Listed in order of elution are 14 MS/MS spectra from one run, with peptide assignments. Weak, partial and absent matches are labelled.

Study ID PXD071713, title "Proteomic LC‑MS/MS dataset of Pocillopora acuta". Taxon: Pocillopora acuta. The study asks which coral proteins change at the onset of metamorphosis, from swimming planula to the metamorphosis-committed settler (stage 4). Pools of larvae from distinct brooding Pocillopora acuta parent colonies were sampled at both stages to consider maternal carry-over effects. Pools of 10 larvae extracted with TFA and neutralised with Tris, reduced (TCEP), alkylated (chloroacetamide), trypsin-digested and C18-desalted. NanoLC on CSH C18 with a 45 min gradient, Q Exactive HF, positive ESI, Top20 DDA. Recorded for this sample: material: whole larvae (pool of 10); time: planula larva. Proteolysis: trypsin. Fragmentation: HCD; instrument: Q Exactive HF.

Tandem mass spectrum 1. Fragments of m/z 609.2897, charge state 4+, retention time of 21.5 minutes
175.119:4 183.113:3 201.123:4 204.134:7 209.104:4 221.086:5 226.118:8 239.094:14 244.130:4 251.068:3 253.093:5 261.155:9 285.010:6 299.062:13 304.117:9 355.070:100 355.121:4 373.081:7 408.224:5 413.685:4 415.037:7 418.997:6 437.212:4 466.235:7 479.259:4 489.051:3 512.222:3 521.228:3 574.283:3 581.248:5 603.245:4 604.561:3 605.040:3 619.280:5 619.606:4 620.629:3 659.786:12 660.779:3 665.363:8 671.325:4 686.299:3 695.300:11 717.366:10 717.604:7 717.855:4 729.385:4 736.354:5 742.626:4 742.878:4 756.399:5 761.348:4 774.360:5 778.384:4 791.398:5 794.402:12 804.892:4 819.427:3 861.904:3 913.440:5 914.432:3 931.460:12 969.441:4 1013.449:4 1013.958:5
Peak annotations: y2 +NK 261.16; y3 +F 408.22; y4 +A 479.26; y6 +SV 665.36; y7 +E 794.40; y8 +H 931.46; y8^2+ 466.24; y16^2+ 861.90; y17^3+ +H 620.63; b4 437.21; b5 +H 574.28; b7^2+ +HD 413.69; b10^2+ +GSA 521.23; b12^2+ +YN 659.79; b13^2+ +A 695.30; b17^3+ 619.28; b19^2+ +VA 1013.45; y2-NH3 244.13; y8-H2O 913.44; y8-NH3 914.43; b10-H2O^2+ 512.22; b13-H2O^2+ 686.30; b18-NH3^2+ 969.44; a2 201.12; b19^2+ 13C 1013.96
Proposed peptide: IDHAHHDGSAYNALHESVAFNK picked at isotope +1, probability 99%

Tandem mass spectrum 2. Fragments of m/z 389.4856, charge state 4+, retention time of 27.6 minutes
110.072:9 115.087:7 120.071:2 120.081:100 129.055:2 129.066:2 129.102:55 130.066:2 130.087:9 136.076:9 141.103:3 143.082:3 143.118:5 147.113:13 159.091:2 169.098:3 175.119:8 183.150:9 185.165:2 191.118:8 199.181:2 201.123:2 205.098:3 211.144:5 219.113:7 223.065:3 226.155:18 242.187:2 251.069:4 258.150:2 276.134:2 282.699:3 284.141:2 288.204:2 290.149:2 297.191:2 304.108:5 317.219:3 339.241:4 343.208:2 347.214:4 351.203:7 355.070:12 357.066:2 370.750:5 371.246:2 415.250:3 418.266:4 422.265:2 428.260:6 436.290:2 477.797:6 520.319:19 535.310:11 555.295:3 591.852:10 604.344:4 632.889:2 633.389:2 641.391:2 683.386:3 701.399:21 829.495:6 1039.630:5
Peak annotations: y1 +K 147.11; y3 +GI 317.22; y4 +T 418.27; y5 +W 604.34; y6 +P 701.40; y6^2+ 351.20; y7 +K 829.50; y7^2+ 415.25; y9 +PI 1039.63; y9^2+ 520.32; y9^3+ 347.21; y11^2+ +PK 632.89; y11^3+ 422.27; b2 +FA 219.11; b3 +A 290.15; b5^2+ +PK 258.15; y1-H2O 129.10; y1-NH3 130.09; y2-H2O 242.19; y4-NH3^2+ 201.12; y6-H2O 683.39; a2 191.12; int. AA-CO 115.09; int. AP-CO 141.10; int. AA 143.08; int. AP 169.10; int. PI-CO 183.15; int. PI 211.14; int. PK 226.16; int. PW 284.14; int. APK 297.19; int. KPI 339.24; int. PKPI 436.29; int. PWTGI 555.30; F immonium 120.08; W immonium 159.09; y11^2+ 13C 633.39
Proposed peptide: FAAPKPIKPWTGIK picked at isotope +1, probability 99%

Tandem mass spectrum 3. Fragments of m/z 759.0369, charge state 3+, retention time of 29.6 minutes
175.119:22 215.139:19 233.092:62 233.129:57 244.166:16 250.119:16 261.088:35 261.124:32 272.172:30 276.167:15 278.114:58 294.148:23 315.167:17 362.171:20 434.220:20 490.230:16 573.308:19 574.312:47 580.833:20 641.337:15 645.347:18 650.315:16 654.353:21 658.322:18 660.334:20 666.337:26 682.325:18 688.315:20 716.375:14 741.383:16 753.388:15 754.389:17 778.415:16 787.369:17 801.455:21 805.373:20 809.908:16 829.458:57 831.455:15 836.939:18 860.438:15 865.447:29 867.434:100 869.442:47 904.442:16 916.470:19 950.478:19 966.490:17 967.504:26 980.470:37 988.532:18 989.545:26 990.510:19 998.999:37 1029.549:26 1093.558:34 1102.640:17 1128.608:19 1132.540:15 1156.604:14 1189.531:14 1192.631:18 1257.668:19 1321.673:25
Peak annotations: y2 +M[Oxidation]K 294.15; y5 +DQI 650.32; y6 +K 778.42; y7 +S 865.45; y8 +D 980.47; y9 +L 1093.56; y10 +V 1192.63; y11 +E 1321.67; y13^2+ +SV 754.39; y16^2+ +YTQ 950.48; y17^2+ +P 999.00; y17^3+ 666.34; b2 +YN 278.11; y8-CH4SO 916.47; y11-CH4SO 1257.67; y14-NH3^2+ 809.91; y15-NH3^2+ 860.44; b2-NH3 261.09; a2 250.12; int. QSV 315.17; int. PYT 362.17; int. PYTQ 490.23
Proposed peptide: YNPYTQSVEVLDSKDQIM[Oxidation]K picked at isotope +1, probability 99%

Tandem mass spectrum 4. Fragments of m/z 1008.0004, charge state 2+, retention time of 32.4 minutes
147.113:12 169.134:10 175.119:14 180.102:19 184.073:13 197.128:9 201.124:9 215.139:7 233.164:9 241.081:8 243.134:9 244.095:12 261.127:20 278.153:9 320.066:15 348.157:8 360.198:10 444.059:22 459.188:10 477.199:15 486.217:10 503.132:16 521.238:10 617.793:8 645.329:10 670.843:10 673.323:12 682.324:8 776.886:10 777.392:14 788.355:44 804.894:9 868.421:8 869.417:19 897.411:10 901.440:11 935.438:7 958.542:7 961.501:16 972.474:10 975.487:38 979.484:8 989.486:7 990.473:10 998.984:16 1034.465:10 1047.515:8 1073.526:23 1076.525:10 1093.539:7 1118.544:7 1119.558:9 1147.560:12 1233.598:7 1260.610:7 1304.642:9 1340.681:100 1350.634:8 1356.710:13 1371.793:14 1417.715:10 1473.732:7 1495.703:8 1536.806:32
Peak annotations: y1 +R 175.12; y3 +NA 360.20; y7 788.36; y8 +L 901.44; y9 +A 972.47; y10 +T 1073.53; y13 +PGI 1340.68; y13^2+ 670.84; y15 +PV 1536.81; b2 +LM[Oxidation] 261.13; b3 +S 348.16; b4 +E 477.20; b6 +PV 673.32; y17-NH3^2+ 868.42; b2-CH4SO 197.13; b4-H2O 459.19; a6 645.33
Proposed peptide: LM[Oxidation]SEPVPGITALPSEDNAR picked at isotope +2, probability 99%

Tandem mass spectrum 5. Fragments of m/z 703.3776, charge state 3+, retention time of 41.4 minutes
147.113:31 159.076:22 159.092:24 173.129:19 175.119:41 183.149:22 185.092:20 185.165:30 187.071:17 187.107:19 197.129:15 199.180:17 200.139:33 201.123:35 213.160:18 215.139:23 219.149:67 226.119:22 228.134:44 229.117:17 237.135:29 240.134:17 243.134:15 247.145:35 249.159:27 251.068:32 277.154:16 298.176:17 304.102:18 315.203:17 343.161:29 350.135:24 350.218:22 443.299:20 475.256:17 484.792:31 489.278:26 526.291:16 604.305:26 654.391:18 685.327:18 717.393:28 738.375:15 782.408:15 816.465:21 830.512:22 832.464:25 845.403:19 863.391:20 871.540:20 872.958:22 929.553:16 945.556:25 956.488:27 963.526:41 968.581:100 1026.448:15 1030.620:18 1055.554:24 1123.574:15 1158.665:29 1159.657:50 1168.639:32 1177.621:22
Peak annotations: y1 +K 147.11; y3 +PA 315.20; y4 +K 443.30; y8 871.54; y9 +P 968.58; y9^2+ 484.79; b8 863.39; b9 +Y 1026.45; y2-H2O 200.14; y2-NH3 201.12; y3-NH3 298.18; y6-NH3 654.39; b8-H2O 845.40; int. PTIY 475.26
Proposed peptide: AGFEM[Oxidation]PTIYIPSLLDKPAK picked at isotope +1, probability 60%; alternatively none of these, probability 40%

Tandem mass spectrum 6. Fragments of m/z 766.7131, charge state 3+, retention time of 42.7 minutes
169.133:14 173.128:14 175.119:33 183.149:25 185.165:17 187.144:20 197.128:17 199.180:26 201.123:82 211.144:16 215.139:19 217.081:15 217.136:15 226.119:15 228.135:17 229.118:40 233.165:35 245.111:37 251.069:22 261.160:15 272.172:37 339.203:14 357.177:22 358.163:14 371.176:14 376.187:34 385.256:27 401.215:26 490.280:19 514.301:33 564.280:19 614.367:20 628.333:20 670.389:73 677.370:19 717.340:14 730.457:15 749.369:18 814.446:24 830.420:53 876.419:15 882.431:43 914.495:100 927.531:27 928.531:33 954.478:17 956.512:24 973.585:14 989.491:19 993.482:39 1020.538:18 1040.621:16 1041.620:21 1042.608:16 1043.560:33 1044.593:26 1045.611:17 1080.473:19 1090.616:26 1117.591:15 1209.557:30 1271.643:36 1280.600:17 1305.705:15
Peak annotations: y1 +R 175.12; y2 +P 272.17; y3 +L 385.26; y5 +QT 614.37; y8 +NDI 956.51; b9 1080.47
Proposed peptide: KLFEC[Carbamidomethyl]EASDLFNDIQTLPR picked at isotope +2, probability 65%; alternatively none of these, probability 35%

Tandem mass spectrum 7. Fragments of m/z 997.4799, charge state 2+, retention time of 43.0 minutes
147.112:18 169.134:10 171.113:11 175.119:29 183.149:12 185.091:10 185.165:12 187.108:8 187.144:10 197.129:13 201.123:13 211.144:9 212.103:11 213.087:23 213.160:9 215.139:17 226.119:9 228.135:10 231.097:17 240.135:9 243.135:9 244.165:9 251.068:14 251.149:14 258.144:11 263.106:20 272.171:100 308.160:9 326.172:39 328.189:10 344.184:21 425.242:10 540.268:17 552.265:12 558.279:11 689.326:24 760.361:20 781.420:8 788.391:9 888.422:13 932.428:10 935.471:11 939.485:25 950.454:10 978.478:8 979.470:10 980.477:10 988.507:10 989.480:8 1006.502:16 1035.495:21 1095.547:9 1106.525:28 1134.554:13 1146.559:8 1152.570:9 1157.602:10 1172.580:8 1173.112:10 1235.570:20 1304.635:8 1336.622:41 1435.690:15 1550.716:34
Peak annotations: y1 +K 147.11; y4 +FEE 552.27; y5 +H 689.33; y6 +A 760.36; y7 +Q 888.42; y8 +F 1035.50; y9 +A 1106.53; y10 +E 1235.57; y11 +T 1336.62; y12 +V 1435.69; y13 +D 1550.72; b2 +ET 231.10; b3 +L 344.18; b5 +VD 558.28; b12 1304.64; y2-H2O 258.14; b2-H2O 213.09; b3-H2O 326.17; b4-H2O 425.24; b5-H2O 540.27; int. LV-CO 185.17; int. TL-CO 187.14; int. TL-H2O 197.13; int. VT 201.12; int. LV 213.16; int. TL 215.14; int. LVD 328.19
Proposed peptide: ETLVDVTEAFQAHFEEK picked at isotope +1, probability 99%

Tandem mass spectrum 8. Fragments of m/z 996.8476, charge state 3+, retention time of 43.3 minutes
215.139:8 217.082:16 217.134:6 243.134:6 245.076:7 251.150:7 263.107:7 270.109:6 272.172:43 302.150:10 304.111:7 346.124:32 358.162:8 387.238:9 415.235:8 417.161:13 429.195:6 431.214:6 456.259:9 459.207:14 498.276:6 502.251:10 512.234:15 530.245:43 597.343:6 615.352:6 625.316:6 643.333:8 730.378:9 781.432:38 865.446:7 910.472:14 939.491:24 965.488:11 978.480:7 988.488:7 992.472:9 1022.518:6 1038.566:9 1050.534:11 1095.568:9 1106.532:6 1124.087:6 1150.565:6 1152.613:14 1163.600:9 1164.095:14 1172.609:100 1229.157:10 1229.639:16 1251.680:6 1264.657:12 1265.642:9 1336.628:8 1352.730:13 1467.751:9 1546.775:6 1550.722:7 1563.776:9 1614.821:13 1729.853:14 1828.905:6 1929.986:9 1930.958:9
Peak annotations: y7 781.43; y8 +E 910.47; y9 +K 1038.57; y10 +N 1152.61; y11 +V 1251.68; y12 +T 1352.73; y13 +D 1467.75; y14 +F 1614.82; y15 +D 1729.85; y16 +V 1828.91; y17 +T 1929.99; y17^2+ 965.49; y19^2+ +GI 1050.53; y20^2+ +F 1124.09; y21^2+ +P 1172.61; y22^2+ +I 1229.16; y23^2+ +A 1264.66; b2 +TD 217.08; b3 +E 346.12; b4 +I 459.21; b5 +A 530.25; b6 +I 643.33; y21-H2O^2+ 1163.60; y21-NH3^2+ 1164.10; b5-H2O 512.23; b6-H2O 625.32; b18-H2O 1930.96; a4 431.21; a5 502.25; int. IT 215.14; int. EI 243.13; int. DE 245.08; int. PFG 302.15; int. DEI 358.16; int. IPFG 415.24; int. DEIA 429.20; int. PFGITV 615.35
Proposed peptide: TDEIAIPFGITVDFDTVNKEPHSATLR picked at isotope +2, probability 99%

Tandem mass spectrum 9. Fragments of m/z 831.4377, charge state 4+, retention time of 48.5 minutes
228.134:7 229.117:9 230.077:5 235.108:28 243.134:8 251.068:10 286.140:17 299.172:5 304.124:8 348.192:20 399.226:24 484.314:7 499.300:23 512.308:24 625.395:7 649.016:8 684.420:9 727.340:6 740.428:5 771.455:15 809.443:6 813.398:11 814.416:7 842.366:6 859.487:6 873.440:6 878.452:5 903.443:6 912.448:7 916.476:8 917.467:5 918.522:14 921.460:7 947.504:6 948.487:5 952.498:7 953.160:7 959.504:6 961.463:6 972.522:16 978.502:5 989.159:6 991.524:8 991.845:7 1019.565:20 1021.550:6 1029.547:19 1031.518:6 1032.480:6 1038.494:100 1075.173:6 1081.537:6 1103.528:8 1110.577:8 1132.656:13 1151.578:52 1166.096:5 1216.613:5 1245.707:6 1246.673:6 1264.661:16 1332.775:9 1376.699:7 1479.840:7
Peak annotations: y4 499.30; y6 +GK 684.42; y7 +S 771.46; y8 +F 918.52; y9 +T 1019.57; y10 +I 1132.66; y11 +I 1245.71; y12 +S 1332.78; y13 +F 1479.84; y13^2+ 740.43; y15^2+ +TH 859.49; y17^2+ +PE 972.52; y19^2+ +FE 1110.58; y25^3+ 991.85; y26^3+ +L 1029.55; b2 +SF 235.11; b3 +L 348.19; b15^2+ 921.46; b17^2+ +FS 1038.49; b19^2+ +II 1151.58; y20-NH3^2+ 1166.10; b15-H2O^2+ 912.45; int. QV 228.13; int. VQ[Deamidated] 229.12
Proposed peptide: SFLVQ[Deamidated]FIHQFEPETHFSIITFSGKPQVR picked at isotope +2, probability 45%; alternatively SFLVQFIHQFEPETHFSIITFSGKPQVR picked at isotope +3, probability 40%; alternatively none of these, probability 15%
The extra dalton could be deamidation or an isotope peak.

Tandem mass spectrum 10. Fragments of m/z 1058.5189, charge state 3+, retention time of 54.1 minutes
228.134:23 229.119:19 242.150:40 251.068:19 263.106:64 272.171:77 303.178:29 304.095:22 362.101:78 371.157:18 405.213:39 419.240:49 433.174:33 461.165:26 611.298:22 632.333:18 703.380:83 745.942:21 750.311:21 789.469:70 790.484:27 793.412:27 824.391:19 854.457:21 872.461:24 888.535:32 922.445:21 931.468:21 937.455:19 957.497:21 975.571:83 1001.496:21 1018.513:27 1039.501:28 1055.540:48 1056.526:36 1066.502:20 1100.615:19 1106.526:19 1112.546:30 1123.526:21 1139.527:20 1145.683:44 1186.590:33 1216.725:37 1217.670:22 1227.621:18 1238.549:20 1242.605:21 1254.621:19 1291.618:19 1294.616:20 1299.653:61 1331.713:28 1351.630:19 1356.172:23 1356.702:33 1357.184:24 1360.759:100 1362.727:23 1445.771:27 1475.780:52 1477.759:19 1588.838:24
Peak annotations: y3 +GAR 303.18; y13 1360.76; y14 +D 1475.78; y20^2+ 1055.54; y21^2+ +N 1112.55; y23^2+ +LF 1242.61; y25^2+ +GG 1299.65; y26^2+ +L 1356.17; b3 +MDD 362.10; b4 +V 461.17; y16-H2O^2+ 854.46; a4 433.17; int. LGG 228.13; int. AIG 242.15
Proposed peptide: MDDVLGGLFNPDDGHIDPYSLTQALAIGAR picked at isotope +2, probability 90%

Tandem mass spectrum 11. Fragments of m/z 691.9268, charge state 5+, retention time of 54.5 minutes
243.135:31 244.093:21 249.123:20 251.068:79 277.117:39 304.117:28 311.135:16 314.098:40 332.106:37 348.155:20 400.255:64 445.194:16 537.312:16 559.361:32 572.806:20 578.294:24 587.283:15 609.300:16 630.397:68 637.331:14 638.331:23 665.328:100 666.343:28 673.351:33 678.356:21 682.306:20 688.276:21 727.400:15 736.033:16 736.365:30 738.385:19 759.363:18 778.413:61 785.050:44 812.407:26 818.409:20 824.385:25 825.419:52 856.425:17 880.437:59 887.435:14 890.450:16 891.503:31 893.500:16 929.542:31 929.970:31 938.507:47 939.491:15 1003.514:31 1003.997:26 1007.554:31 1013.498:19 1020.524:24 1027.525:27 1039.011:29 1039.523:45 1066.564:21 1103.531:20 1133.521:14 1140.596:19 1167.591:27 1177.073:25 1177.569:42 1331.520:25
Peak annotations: y4 400.26; y5 +H 537.31; y9 1007.55; y10^2+ +H 572.81; y11^2+ +E 637.33; y15^2+ 880.44; y15^3+ 587.28; y16^2+ +V 929.97; y17^2+ +F 1003.51; y18^2+ +A 1039.01; y19^2+ +E 1103.53; y19^3+ 736.03; y20^2+ +F 1177.07; y20^3+ 785.05; y22^3+ +DV 856.43; b3 +DSE 332.11; b4 +L 445.19; b6 +NE 688.28; b3-H2O 314.10; a3 304.12; int. FEA 348.16; y19^3+ 13C 736.37; y20^2+ 13C 1177.57
Proposed peptide: DSELNEQADVFEAFVHMAFEHDLLEHPGVK picked at isotope +2, probability 90%

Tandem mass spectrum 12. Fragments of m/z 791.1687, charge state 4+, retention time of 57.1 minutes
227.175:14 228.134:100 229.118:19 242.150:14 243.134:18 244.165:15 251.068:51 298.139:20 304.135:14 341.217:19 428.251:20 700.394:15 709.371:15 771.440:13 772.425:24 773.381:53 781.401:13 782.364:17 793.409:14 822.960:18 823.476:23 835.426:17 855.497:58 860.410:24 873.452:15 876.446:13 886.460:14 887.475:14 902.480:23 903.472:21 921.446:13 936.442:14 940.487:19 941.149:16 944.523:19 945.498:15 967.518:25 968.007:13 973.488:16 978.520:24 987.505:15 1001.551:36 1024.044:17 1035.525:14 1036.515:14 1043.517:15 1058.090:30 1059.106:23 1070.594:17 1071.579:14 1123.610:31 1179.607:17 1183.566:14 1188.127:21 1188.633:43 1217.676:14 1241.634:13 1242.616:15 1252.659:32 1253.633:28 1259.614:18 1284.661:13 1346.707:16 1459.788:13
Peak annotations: y8 855.50; y8^2+ 428.25; y11 +FSK 1217.68; y12 +E 1346.71; y13 +L 1459.79; y15^2+ +GK 822.96; y18^2+ +DEL 1001.55; y19^2+ +L 1058.09; y20^2+ +M 1123.61; y21^2+ +E 1188.13; y22^2+ +E 1252.66; y22^3+ 835.43; y25^3+ +DSL 940.49; b2 +IN 228.13; b3 +L 341.22; y21-NH3^2+ 1179.61; b18-H2O^2+ 1036.52; y21^2+ 13C 1188.63
Proposed peptide: INLDSLEEMLDELGKLEFSKPQAEALVK picked at isotope +2, probability 90%

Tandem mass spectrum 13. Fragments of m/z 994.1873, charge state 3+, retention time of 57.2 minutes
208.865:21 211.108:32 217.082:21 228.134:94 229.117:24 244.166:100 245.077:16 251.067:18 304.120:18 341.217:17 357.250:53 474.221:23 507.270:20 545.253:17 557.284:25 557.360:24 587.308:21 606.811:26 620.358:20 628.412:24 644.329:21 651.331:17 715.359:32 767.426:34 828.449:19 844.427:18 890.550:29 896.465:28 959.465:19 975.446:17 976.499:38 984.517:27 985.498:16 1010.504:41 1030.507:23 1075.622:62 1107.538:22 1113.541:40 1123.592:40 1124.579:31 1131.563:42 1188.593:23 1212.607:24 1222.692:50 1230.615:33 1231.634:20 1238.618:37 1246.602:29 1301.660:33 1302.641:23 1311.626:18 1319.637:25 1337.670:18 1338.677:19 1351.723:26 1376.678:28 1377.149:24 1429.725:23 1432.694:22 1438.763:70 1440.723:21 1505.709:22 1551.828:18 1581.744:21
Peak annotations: y2 +PK 244.17; y3 +L 357.25; y5 +SI 557.36; y6 +A 628.41; y8 +YV 890.55; y10 +GQ 1075.62; y11 +F 1222.69; y12 +E 1351.72; y13 +S 1438.76; y14 +L 1551.83; b5 474.22; b6 +L 587.31; b8 +KE 844.43; b9 +D 959.47; b10 +A 1030.51; b11 +T 1131.56; b12 +V 1230.62; b13 +A 1301.66; b13^2+ 651.33; b14 +Q 1429.73; b14^2+ 715.36; b23^2+ 1212.61; y14-H2O^2+ 767.43; y21-H2O^2+ 1124.58; b11-H2O 1113.54; b11-H2O^2+ 557.28; b12-H2O^2+ 606.81; int. EV-H2O 211.11; int. SE 217.08; int. EV 229.12; int. ED 245.08
Proposed peptide: SSEVALKEDATVAQLSEFGQYVASILPK, probability 99%

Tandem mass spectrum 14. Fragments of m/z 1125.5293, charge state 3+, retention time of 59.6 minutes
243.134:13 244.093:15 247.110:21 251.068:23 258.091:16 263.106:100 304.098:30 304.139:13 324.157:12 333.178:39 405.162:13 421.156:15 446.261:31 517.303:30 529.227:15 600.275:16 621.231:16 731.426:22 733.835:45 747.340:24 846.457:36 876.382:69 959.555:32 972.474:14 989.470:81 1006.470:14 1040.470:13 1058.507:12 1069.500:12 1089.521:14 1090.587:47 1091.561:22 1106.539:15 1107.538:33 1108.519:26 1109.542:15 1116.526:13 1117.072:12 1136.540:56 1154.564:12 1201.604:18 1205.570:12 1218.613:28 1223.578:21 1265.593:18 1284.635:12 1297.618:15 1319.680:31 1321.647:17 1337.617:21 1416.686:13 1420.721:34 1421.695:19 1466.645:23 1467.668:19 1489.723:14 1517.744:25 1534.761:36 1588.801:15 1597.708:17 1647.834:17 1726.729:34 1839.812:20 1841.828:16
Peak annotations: y3 +GEK 333.18; y4 +L 446.26; y5 +A 517.30; y7 +TL 731.43; y8 +D 846.46; y9 +L 959.56; y10 +M 1090.59; y12 +TQ 1319.68; y13 +T 1420.72; y14 +N 1534.76; y15 +L 1647.83; b4 529.23; b5 +A 600.28; b6 +F 747.34; b7 +E 876.38; b8 +I 989.47; b9 +F 1136.54; b10 +S 1223.58; b11 +N 1337.62; b12 +E 1466.65; b12^2+ 733.84; b13 +M 1597.71; b14 +E 1726.73; b15 +L 1839.81; y11-NH3 1201.60; y14-NH3 1517.74; b10-H2O 1205.57; b18-H2O^2+ 1069.50; int. EI 243.13; int. NE 244.09
Proposed peptide: RQEDAFEIFSNEMELNTTQMLDTLALGEK picked at isotope +1, probability 60%; alternatively RQEDAFEIFSNEMELN[Deamidated]TTQMLDTLALGEK, probability 35%
The extra dalton could be deamidation or an isotope peak.